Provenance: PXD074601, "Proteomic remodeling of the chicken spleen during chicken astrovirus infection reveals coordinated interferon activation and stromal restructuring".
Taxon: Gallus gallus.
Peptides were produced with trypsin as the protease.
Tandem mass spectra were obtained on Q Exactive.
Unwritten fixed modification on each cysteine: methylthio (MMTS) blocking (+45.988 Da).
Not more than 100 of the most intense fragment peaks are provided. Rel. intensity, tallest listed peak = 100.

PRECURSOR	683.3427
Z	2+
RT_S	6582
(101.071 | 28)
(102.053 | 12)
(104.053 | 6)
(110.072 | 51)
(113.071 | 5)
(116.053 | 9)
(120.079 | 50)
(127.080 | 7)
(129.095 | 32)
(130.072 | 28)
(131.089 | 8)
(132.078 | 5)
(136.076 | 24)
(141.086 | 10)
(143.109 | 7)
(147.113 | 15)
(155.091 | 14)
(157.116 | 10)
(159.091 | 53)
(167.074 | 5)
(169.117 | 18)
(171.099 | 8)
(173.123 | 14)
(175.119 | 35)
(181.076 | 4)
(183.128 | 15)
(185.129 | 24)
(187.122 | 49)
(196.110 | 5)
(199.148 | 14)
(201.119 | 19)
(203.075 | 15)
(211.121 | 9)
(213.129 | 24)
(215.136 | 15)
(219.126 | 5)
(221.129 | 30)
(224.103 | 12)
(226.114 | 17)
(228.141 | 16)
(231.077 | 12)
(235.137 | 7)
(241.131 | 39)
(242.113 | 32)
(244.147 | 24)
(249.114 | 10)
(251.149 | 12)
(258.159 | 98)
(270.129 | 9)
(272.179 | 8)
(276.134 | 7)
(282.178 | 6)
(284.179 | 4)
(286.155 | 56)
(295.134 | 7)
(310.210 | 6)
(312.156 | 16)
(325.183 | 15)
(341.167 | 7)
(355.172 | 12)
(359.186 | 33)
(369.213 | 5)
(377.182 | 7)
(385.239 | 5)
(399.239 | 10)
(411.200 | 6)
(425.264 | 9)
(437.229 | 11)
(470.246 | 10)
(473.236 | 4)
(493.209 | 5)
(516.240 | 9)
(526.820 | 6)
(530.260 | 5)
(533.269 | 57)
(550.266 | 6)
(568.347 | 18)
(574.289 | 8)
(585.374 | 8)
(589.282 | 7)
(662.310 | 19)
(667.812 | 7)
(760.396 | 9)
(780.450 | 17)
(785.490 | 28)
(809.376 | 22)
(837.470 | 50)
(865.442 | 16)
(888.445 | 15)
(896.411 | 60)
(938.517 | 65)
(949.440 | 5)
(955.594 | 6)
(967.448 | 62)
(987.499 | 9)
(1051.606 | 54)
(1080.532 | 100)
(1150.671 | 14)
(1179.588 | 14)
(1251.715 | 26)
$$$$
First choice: WVLASFEPSSSR
Certainty: 99%
Elemental formula: C62H92N16O19; Error: -1.2 ppm; Intensity explained: 33%; Backbone bonds with an ion: 7 of 11; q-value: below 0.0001; Protein's organism: Gallus gallus
Peak identities: [(120.08, "F immonium"), (159.09, "W immonium"), (175.12, "y1+"), (258.16, "a2+"), (286.16, "b2+"), (399.24, "b3+"), (516.24, "y5-NH3+"), (533.27, "y5+"), (662.31, "y6+"), (809.38, "y7+"), (896.41, "y8+"), (949.44, "y9-H2O+"), (967.45, "y9+"), (1080.53, "y10+")]